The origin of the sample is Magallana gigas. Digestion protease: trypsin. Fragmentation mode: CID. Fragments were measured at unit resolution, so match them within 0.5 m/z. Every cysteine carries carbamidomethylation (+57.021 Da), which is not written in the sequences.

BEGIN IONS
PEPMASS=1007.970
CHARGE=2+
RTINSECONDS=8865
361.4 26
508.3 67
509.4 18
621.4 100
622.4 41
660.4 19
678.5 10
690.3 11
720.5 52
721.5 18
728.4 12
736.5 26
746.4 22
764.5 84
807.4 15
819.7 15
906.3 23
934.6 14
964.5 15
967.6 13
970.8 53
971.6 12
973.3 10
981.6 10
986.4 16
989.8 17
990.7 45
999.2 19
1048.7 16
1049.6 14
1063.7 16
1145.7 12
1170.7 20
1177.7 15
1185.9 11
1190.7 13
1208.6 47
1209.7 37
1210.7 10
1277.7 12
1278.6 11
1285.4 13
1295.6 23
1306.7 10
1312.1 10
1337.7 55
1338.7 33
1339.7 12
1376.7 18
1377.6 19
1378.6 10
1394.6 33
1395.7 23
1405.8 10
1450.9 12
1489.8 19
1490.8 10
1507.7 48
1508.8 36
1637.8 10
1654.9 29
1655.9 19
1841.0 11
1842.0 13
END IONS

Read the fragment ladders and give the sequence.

For the precursor at m/z 1007.970 in charge state 2+, the neutral mass is 2013.925 Da.

y series (read from the C-terminus; start 19.018, water plus a proton):
y2 361.4: +342.4 = a gap that may be R + W (this step gives no order)
y3 508.3: +146.9 = F
y4 621.4: +113.1 = L/I
y5 720.5: +99.1 = V
y6 819.7: +99.2 = V
y7 934.6: +114.9 = D
y8 1048.7: +114.1 = N
y9 1208.6: +159.9 = C(+57.02)
y10 1337.7: +129.1 = E
y11 1450.9: +113.2 = L/I
Difference between MH+ and the last y ion: 564.0 = a gap of unknown composition

The b ions, taken from the N-terminus, build up from a proton (1.007):
b 678.5: +677.5 = a gap of unknown composition
b 807.4: +128.9 = E
b 1295.6: +488.2 = a gap of unknown composition
b 1394.6: +99.0 = V
b 1654.9: +260.3 = a gap that may be E + M, or F + L/I, or L/I + M(+15.99), or P + Y (this step gives no order)
b 1841.0: +186.1 = W
From the final b ion to the whole peptide (MH+ minus water): 155.9 = R

These singly charged ions give only part of the sequence: [564.0]LECNDVVLFWR. Each L may be isoleucine.

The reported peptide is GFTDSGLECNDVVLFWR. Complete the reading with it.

564.0: GFTDSG, 564.218 by calculation
Whole peptide: calculated 2013.925 Da, measured 2013.925.

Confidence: 99%
Assigned peaks:
361.4  y2
508.3  y3
509.4  y3 isotope
621.4  y4
622.4  y4 isotope
660.4  b7-H2O or y10-H2O^2+
678.5  b7
720.5  y5
721.5  y5 isotope
807.4  b8
819.7  y6
906.3  y15^2+
934.6  y7
999.2  precursor-H2O^2+
1048.7  y8
1190.7  y9-H2O
1208.6  y9
1209.7  y9 isotope
1277.7  b12-H2O
1295.6  b12
1337.7  y10
1338.7  y10 isotope
1376.7  b13-H2O
1377.6  b13-NH3
1378.6  b13-NH3 isotope
1394.6  b13
1395.7  b13 isotope
1450.9  y11
1489.8  y12-H2O or b14-H2O
1507.7  y12 or b14
1637.8  b15-NH3
1654.9  b15
1655.9  b15 isotope
1841.0  b16
1842.0  b16 isotope